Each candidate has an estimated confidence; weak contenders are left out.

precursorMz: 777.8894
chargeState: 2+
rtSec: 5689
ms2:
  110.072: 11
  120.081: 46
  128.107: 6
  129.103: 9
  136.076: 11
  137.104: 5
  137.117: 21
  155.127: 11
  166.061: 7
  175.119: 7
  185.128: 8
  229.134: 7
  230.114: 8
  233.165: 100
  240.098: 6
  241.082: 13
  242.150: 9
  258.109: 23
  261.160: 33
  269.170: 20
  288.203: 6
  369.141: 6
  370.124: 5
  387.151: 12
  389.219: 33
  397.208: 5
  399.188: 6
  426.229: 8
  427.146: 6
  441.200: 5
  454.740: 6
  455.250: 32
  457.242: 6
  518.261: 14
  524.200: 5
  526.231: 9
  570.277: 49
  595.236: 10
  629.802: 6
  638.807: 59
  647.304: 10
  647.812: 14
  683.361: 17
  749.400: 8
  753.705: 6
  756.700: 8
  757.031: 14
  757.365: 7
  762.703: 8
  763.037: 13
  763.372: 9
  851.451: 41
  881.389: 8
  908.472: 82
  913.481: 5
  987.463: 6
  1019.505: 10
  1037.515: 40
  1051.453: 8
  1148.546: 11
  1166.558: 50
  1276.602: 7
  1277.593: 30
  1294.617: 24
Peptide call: FIQEEGPALDWNK[+8.0142]
Probability: 99%
PTMs: a heavy SILAC label on K13
Chemical formula: C65[13C]6H103N15[15N]2O22
Calculated monoisotopic mass: 1553.7606 Da
Precursor error: +2.4 ppm
Explained intensity: 78%
Bonds covered: 10 of 12
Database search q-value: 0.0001
Measured neutral mass: 1553.764 Da
Residues the ladder does not order: F1-I2, P7-A8
Identified fragments:
155.127: y1
269.170: y2
455.250: y3
570.277: y4
683.361: y5
851.451: y7
426.229: y7^2+
908.472: y8
454.740: y8^2+
1037.515: y9
1166.558: y10
1294.617: y11
647.812: y11^2+
261.160: b2
389.219: b3
518.261: b4
647.304: b5
137.117: y1-H2O
1019.505: y9-H2O
1148.546: y10-H2O
1276.602: y11-H2O
1277.593: y11-NH3
638.807: y11-H2O^2+
233.165: a2
185.128: int AL
230.114: int QE-CO
240.098: int QE-H2O
242.150: int IQ
258.109: int QE
369.141: int QEE-H2O
387.151: int QEE
397.208: int PALD
120.081: Imm-F

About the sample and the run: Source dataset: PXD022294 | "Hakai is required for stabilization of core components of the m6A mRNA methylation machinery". The sample derives from Drosophila melanogaster. Recorded for this sample: strain: S2R+; material: cells; silac mix: Hakai knockdown (heavy) vs lacZ control knockdown (light), forward. The digest was prepared with trypsin. Peptides were fragmented with HCD and the spectra were recorded on Q Exactive Plus.